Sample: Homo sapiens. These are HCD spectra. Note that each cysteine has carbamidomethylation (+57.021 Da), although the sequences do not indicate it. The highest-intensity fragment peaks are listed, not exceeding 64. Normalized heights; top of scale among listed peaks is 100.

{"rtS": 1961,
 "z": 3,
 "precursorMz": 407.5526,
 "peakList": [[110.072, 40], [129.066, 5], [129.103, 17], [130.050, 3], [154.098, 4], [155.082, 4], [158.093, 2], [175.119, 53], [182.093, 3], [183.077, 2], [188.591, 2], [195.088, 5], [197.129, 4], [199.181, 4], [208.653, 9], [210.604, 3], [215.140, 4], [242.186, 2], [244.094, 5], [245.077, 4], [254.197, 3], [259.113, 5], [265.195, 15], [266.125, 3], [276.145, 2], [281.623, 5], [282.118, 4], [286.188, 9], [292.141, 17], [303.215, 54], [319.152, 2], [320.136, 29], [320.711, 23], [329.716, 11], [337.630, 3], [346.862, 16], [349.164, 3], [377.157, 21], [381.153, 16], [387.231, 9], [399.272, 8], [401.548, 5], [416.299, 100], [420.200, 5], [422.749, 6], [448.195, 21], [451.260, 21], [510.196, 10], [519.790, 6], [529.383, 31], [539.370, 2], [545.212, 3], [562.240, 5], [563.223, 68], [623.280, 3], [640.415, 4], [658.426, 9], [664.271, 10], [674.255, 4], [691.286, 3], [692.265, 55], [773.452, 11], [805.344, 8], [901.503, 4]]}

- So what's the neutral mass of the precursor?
  Multiplying (m/z − 1.00728) by 3 gives a neutral mass of 1219.636 Da.

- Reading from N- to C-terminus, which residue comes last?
  Arginine (R)

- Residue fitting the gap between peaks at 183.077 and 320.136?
  The peaks are 137.059 apart, matching histidine (H) with residue mass 137.059.

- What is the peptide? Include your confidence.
  #1 [Gln->pyro-Glu]-QAHGADELLKR (secure, 99%)

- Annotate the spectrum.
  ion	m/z
H immonium	110.072
int(GA)	129.066
a2	155.082
y1-NH3	158.093
y1	175.119
b2	183.077
int(HG)	195.088
y3^2	208.653
int(LK)	242.186
int(GAD)	244.094
int(DE)	245.077
y4^2	265.195
int(AHG)	266.125
b6^2	282.118
y2-NH3	286.188
a3	292.141
y2	303.215
b3	320.136
y5-H2O^2	320.711
y5^2	329.716
b7-H2O^2	337.630
y9^3	346.862
a4	349.164
b4	377.157
int(HGAD)	381.153
y6^2	387.231
y3-NH3	399.272
precursor-H2O^3	401.548
y3	416.299
a5	420.200
y7^2	422.749
b5	448.195
y8^2	451.260
y9^2	519.790
y4	529.383
b6-H2O	545.212
b6	563.223
y5-H2O	640.415
y5	658.426
a7	664.271
b7-H2O	674.255
b7	692.265
y6	773.452
b8	805.344